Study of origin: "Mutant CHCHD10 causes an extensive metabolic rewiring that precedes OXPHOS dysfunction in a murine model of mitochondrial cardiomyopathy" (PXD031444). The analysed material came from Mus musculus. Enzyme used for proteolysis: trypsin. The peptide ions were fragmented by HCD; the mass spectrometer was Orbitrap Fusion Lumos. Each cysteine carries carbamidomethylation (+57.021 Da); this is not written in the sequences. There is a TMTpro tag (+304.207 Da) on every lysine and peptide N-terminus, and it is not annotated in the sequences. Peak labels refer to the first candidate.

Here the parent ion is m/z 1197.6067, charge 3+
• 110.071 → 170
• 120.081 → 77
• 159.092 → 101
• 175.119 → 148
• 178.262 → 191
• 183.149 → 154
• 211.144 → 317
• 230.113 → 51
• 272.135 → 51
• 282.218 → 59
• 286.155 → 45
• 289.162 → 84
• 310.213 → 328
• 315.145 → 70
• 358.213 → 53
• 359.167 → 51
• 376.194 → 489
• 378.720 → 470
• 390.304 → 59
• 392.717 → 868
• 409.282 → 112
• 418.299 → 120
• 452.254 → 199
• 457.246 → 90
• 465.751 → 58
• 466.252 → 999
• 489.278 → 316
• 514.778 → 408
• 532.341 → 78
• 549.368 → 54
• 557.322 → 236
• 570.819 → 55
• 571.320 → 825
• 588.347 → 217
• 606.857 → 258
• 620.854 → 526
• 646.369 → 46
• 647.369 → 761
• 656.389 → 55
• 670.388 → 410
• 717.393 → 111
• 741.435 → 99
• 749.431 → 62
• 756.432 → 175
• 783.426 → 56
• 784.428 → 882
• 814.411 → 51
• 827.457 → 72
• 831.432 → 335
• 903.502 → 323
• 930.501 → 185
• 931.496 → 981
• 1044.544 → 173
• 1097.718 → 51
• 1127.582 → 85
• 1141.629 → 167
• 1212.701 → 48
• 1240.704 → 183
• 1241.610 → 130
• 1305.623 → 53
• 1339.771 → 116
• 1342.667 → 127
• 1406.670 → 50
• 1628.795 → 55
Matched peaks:
* 110.071 = imm H
* 120.081 = imm F
* 159.092 = imm W
* 175.119 = y1
* 183.149 = PL-CO internal
* 211.144 = PL internal
* 230.113 = QT internal
* 272.135 = y2-NH3
* 286.155 = VW internal
* 289.162 = y2
* 310.213 = PLV internal
* 315.145 = WQ internal
* 358.213 = FPL internal
* 359.167 = y3-NH3
* 376.194 = y3
* 390.304 = a1
* 392.717 = b4++
* 409.282 = PLVV internal
* 418.299 = b1
* 457.246 = b5-H2O++
* 465.751 = y8++
* 466.252 = b5++
* 489.278 = y4
* 514.778 = b6++
* 532.341 = b2
* 571.320 = b7++
* 588.347 = y5
* 620.854 = b8++
* 647.369 = b3
* 670.388 = b9++
* 717.393 = y6
* 756.432 = a4
* 784.428 = b4
* 814.411 = y7-NH3
* 827.457 = b11++
* 831.432 = y7
* 903.502 = a5
* 930.501 = y8
* 931.496 = b5
* 1044.544 = y9
* 1127.582 = y10-CH4SO
* 1141.629 = b7
* 1212.701 = a8
* 1240.704 = b8
* 1305.623 = y11
* 1339.771 = b9
* 1342.667 = y12-CH4SO
* 1406.670 = y12
* 1628.795 = y15-CH4SO
Putative peptide: LNDHFPLVVWQTGSGTQTNM[+15.9949]NVNEVISNR - 0.99
PTMs: oxidation on M20; Formula: C149[13C]7H245N43[15N]2O50S; Mass error: +2.1 ppm; Intensity explained: 86%; Backbone bonds with an ion: 21 of 28; Protein match: Fumarate hydratase, mitochondrial (Fh, P97807); Stretches of unproven order: W10-Q11, T12-Q17, N19-M20